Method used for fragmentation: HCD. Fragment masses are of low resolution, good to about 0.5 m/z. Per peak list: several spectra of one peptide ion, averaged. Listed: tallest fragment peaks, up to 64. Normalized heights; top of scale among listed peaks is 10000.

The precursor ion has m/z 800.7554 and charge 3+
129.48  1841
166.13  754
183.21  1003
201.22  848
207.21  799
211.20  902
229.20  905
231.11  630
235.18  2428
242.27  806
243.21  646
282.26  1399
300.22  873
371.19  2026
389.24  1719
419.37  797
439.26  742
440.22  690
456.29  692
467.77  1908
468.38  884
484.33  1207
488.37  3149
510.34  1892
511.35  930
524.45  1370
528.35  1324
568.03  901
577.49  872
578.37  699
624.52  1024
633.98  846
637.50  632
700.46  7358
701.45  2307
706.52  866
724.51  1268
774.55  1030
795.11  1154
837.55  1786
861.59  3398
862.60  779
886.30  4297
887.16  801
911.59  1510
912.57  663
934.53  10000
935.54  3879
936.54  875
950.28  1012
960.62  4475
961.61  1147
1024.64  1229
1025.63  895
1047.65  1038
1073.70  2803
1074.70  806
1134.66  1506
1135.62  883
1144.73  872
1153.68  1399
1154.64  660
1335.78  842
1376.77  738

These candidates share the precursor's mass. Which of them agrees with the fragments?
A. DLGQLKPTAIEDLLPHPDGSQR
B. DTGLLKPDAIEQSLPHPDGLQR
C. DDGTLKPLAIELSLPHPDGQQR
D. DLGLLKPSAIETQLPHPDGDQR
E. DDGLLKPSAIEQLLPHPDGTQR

C = DDGTLKPLAIELSLPHPDGQQR. Matched ions (b and y): 2 for A, 8 for B, 22 for C, 1 for D and 4 for E.

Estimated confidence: high, 99%
Assigned peaks: 231.11 [b2]; 371.19 [b4-H2O]; 389.24 [b4]; 419.37 [y7++]; 456.29 [b9++]; 467.77 [y8++]; 484.33 [b5-H2O]; 488.37 [y4]; 524.45 [y9++]; 568.03 [y10++ or b16+++]; 577.49 [b11++]; 624.52 [y11++]; 633.98 [b12++ or y17+++]; 700.46 [y6]; 701.45 [y6 iso1]; 724.51 [y20+++]; 795.11 [precursor-H2O+++]; 837.55 [y7 or y15++]; 886.30 [y16++]; 911.59 [b9]; 912.57 [b9 iso1]; 934.53 [y8]; 935.54 [y8 iso1]; 950.28 [y17++]; 1024.64 [b10]; 1025.63 [b10 iso1]; 1047.65 [y9]; 1134.66 [y10]; 1135.62 [y10 iso1]; 1153.68 [b11]; 1154.64 [b11 iso1]; 1335.78 [b13-H2O]; 1376.77 [y12]